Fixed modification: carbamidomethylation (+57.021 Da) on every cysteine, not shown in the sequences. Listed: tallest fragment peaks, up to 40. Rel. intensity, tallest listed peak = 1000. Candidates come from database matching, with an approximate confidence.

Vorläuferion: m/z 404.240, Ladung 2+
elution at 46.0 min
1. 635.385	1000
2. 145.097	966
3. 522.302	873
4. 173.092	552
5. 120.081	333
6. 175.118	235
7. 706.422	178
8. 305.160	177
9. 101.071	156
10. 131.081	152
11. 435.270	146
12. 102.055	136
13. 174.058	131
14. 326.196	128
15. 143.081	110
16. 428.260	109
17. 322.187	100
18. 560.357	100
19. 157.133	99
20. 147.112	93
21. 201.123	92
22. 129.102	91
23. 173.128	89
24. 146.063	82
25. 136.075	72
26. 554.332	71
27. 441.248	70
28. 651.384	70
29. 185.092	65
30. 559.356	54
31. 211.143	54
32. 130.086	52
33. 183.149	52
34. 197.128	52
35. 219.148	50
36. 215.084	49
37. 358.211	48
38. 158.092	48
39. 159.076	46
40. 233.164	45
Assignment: TALSIFR
Certainty: near certain
Modifications: none
Formula: C37H62N10O10
Calculated mass: 806.4650 Da
Explained intensity: 68%
Bonds covered: 6 of 6
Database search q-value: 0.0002
Neutral mass: 806.465 Da
Residues whose order the peaks leave open: none
Ions assigned: 635.385 (y5), 145.097 (a2), 522.302 (y4), 173.092 (b2), 120.081 (imm(F)), 175.118 (y1), 706.422 (y6), 305.160 (y2-NH3), 435.270 (y3), 322.187 (y2), 201.123 (int. LS), 173.128 (int. LS-CO), 158.092 (y1-NH3)

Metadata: Sample species: Actinia fragacea. Sample conditions: material: nematocysts; extract: SDT buffer protein extract, trypsin digest. Protein cleavage by trypsin. Measured on Q Exactive HF.